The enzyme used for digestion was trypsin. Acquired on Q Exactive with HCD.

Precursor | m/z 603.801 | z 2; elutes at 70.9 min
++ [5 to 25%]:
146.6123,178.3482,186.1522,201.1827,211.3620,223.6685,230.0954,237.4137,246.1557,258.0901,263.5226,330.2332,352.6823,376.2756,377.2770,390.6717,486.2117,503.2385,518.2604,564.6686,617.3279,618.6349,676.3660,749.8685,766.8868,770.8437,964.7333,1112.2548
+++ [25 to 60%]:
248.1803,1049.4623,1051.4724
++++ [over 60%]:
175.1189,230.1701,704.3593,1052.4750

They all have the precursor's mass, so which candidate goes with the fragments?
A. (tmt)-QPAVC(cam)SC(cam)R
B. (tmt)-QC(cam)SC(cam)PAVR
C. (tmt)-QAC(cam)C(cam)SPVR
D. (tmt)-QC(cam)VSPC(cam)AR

Candidate D. Matched b and y ion counts: 1 for A, 2 for B, 1 for C and 6 for D.

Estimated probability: 0.98
Fragment annotation: tag ion (230.1701), b4 (704.3593), y1 (175.1189), y4-NH3 (486.2117), y2 (246.1557), b3 (617.3279), b2 (518.2604), a4 (676.3660), a1 (330.2332), y4 (503.2385)